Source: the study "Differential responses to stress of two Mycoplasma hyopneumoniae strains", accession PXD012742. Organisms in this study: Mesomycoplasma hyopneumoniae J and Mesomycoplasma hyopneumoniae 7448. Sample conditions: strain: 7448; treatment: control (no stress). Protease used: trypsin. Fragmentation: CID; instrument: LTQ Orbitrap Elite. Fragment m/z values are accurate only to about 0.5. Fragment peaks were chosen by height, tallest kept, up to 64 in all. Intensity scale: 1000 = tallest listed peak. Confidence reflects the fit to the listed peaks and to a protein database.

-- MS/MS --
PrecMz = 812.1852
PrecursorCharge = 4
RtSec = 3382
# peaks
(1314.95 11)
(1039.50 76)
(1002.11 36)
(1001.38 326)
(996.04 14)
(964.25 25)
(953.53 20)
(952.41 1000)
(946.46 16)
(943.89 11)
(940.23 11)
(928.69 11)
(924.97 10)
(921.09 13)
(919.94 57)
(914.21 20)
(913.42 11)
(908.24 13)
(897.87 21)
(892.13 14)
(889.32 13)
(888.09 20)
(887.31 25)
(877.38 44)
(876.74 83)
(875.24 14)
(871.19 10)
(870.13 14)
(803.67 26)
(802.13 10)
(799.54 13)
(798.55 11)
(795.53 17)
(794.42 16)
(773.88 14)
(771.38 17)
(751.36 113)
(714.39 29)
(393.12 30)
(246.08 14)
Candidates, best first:
1. MNFPEPVISQSLEPFSKAEIEKLATALQK (prob. 0.90)
Elemental formula: C147H237N35O45S
Bonds covered: 6 of 28
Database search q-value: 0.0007
Protein: Elongation factor G (fusA, Q4AAQ6)
Position in protein: 399-427
Measured neutral mass: 3244.712 Da
Residues whose order the peaks leave open: M1-F3, P4-E5, P6-L12, P14-A18, E19-I20, E21-K29
Fragment annotation:
| m/z | ion |
|---|---|
| 393.12 | b3 |
| 876.74 | y24^3 |
| 887.31 | y16^2 |
| 952.41 | y17^2 |
| 1001.38 | y9 |
| 1002.11 | b18^2 |